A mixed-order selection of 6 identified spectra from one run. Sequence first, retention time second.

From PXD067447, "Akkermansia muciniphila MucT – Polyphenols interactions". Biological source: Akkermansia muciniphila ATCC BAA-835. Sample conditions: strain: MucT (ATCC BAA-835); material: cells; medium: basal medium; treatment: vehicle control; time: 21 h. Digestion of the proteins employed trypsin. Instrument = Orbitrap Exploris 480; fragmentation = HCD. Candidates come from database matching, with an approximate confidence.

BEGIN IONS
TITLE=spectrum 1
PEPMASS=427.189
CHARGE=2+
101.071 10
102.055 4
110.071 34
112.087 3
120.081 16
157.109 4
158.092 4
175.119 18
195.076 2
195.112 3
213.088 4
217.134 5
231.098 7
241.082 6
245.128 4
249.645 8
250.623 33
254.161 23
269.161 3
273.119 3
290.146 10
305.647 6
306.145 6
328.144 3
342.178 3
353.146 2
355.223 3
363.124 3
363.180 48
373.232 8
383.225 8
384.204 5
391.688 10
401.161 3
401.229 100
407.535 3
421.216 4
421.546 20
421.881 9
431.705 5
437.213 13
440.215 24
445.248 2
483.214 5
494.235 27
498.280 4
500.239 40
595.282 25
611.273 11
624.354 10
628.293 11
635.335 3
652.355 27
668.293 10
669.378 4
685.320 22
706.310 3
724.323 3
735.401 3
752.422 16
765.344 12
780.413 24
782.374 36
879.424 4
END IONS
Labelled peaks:
- a1+, 102.055
- Imm-R-NH3, 112.087
- Imm-F, 120.081
- y1-H2O+, 157.109
- y1-NH3+, 158.092
- y1+, 175.119
- a2+, 231.098
- b2-H2O+, 241.082
- y2-NH3+, 273.119
- y2+, 290.146
- y3+, 437.213
- y4+, 494.235
- y5+, 595.282
- y6-H2O+, 706.310
- y6+, 724.323
Best hit: EETGFDR (99%)
tR = 10.6 min

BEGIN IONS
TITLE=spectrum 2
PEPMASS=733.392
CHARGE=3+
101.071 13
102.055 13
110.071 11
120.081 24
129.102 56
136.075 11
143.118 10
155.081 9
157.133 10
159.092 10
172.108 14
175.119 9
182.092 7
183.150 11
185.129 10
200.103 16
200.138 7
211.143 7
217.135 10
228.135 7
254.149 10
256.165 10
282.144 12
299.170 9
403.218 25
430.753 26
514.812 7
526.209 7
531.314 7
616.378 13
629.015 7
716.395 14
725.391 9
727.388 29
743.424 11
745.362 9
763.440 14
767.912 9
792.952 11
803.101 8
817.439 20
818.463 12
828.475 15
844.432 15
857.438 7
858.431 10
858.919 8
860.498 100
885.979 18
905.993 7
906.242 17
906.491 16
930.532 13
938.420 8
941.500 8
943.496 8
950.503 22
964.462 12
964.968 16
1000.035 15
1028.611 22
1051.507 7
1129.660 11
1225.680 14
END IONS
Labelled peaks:
- a1+, 101.071
- y1-H2O+, 102.055
- a2+, 172.108
- b2-H2O+, 182.092
- b2+, 200.103
- b3-NH3+, 282.144
- b3+, 299.170
- y4+, 403.218
- b5-NH3+, 526.209
- y5+, 531.314
- y7+, 716.395
- p-H2O+++, 727.388
- y14++, 743.424
- y15++, 792.952
- y8+, 817.439
- y16++, 828.475
- y17++, 885.979
- y9+, 930.532
- b9-H2O+, 938.420
- y18-H2O++, 941.500
- y18++, 950.503
- y19++, 1000.035
- b10-H2O+, 1051.507
- y11+, 1129.660
Best hit: QAVEDAVNEIAKITGQKPSVT (99%)
tR = 38.4 min

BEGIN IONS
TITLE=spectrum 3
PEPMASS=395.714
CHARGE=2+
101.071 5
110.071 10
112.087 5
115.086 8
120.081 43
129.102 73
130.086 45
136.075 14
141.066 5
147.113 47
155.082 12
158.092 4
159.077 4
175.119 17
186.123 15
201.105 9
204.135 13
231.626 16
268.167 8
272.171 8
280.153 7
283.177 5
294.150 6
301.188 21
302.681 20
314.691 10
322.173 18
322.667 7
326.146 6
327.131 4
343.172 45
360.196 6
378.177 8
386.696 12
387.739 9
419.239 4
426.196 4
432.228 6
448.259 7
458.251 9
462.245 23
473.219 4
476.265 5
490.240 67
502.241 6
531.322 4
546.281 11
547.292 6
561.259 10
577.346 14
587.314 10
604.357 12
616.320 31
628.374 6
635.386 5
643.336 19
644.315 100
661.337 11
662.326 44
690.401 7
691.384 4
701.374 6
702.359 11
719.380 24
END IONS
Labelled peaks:
- Imm-R-NH3, 112.087
- Imm-F, 120.081
- y1-H2O+, 129.102
- y1-NH3+, 130.086
- y1+, 147.113
- internal PG, 155.082
- a2+, 159.077
- y2-H2O+, 186.123
- y2+, 204.135
- y3-H2O+, 283.177
- b5++, 294.150
- y3+, 301.188
- y5++, 302.681
- b3-NH3+, 326.146
- b3+, 343.172
- y6++, 360.196
- y4+, 448.259
- internal RFPG, 458.251
- a4+, 462.245
- b4-NH3+, 473.219
- b4+, 490.240
- y5+, 604.357
- a6+, 616.320
- b6+, 644.315
- y6-H2O+, 701.374
- y6-NH3+, 702.359
- y6+, 719.380
Best hit: ADRFPGK (99%)
tR = 11.9 min

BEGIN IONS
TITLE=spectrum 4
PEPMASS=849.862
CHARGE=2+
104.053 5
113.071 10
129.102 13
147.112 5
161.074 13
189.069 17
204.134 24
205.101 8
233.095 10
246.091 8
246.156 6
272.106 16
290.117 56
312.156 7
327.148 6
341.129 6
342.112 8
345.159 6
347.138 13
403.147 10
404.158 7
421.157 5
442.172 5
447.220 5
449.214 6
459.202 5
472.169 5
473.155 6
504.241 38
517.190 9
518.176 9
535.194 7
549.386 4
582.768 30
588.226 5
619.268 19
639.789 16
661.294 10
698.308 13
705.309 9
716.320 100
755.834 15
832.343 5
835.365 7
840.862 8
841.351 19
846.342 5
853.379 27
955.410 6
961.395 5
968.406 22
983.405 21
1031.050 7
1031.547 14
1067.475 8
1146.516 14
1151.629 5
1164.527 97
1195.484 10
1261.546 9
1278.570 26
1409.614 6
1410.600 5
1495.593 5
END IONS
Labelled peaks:
- Imm-M, 104.053
- y1-H2O+, 129.102
- y1+, 147.112
- a2+, 161.074
- b2+, 189.069
- y2+, 204.134
- internal MT-CO, 205.101
- internal MT, 233.095
- internal MN, 246.091
- b3-H2O+, 272.106
- b3+, 290.117
- internal PVD, 312.156
- internal TMN, 347.138
- b4-H2O+, 403.147
- b4+, 421.157
- y5+, 447.220
- internal PVDH, 449.214
- y6+, 504.241
- b5-H2O+, 517.190
- b5-NH3+, 518.176
- y12++, 582.768
- y7+, 619.268
- y13++, 639.789
- internal PVDHPN[Deamidated], 661.294
- y8-H2O+, 698.308
- y14++, 705.309
- y8+, 716.320
- y15++, 755.834
- y9-H2O+, 835.365
- p-H2O++, 840.862
- p-NH3++, 841.351
- b8+, 846.342
- y9+, 853.379
- a9+, 955.410
- y10+, 968.406
- b9+, 983.405
- y11+, 1067.475
- y12-H2O+, 1146.516
- y12+, 1164.527
- b11+, 1195.484
- y13-NH3+, 1261.546
- y13+, 1278.570
- y14+, 1409.614
- b15+, 1495.593
Best hit: GMTMNPVDHPN[Deamidated]GGGEGK (99%)
tR = 14.4 min

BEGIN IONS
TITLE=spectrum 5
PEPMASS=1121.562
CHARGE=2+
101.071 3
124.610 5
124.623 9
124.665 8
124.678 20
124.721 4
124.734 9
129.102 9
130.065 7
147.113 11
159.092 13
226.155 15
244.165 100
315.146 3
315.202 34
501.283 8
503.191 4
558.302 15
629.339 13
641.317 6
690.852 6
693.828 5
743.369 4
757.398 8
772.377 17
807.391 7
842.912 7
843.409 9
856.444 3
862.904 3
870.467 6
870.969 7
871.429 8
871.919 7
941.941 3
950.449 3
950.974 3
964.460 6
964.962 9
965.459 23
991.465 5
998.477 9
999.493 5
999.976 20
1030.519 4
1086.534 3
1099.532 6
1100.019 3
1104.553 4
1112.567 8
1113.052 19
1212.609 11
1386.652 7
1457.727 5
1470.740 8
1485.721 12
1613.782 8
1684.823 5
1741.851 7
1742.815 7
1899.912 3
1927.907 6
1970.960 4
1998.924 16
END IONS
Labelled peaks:
- Imm-Q, 101.071
- y1-H2O+, 129.102
- y1+, 147.113
- Imm-W, 159.092
- y2-H2O+, 226.155
- y2+, 244.165
- internal AGW, 315.146
- y3+, 315.202
- y4+, 501.283
- b4+, 503.191
- y5+, 558.302
- y6+, 629.339
- b11++, 693.828
- b12++, 743.369
- y7+, 757.398
- b6+, 772.377
- b13++, 807.391
- b14++, 842.912
- b14++ 13C, 843.409
- b15-NH3++, 862.904
- y15++, 870.467
- y15++ 13C, 870.969
- b15++, 871.429
- b16++, 964.460
- b16++ 13C, 964.962
- b17-NH3++, 991.465
- b8+, 998.477
- b17++, 999.976
- y9+, 1030.519
- b9+, 1099.532
- p-H2O++, 1112.567
- p-NH3++, 1113.052
- b10+, 1212.609
- b11+, 1386.652
- a12+, 1457.727
- y13+, 1470.740
- b12+, 1485.721
- b13+, 1613.782
- b14+, 1684.823
- b15+, 1741.851
- a16+, 1899.912
- b16+, 1927.907
Best hit: MNQELRPETLC[Propionamide]VQAGWAPK (90%)
tR = 28.7 min

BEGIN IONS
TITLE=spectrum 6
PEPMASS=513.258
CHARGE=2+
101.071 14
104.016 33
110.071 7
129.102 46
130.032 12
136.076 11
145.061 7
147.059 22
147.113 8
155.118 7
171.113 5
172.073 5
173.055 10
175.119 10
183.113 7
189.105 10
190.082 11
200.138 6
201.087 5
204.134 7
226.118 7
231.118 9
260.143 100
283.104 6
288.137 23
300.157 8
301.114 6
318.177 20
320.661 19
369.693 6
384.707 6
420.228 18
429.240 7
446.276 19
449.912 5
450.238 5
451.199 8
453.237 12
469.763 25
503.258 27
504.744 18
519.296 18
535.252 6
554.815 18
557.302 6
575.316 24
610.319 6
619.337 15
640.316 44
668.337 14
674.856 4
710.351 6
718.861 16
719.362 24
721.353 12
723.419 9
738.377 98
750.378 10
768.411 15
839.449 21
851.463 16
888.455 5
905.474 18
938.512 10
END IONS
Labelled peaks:
- y1-H2O+, 129.102
- Imm-Y, 136.076
- a1+, 147.059
- y1+, 147.113
- internal NG, 172.073
- y2+, 204.134
- a2+, 260.143
- b2+, 288.137
- y3+, 318.177
- y6++, 369.693
- y4-NH3+, 429.240
- y4+, 446.276
- b3+, 451.199
- p-NH3++, 504.744
- internal YEKN, 535.252
- y5-H2O+, 557.302
- y5+, 575.316
- y6-NH3+, 721.353
- y6+, 738.377
- y7+, 851.463
Best hit: C[Propionamide]LYEKNGK (90%)
tR = 8.2 min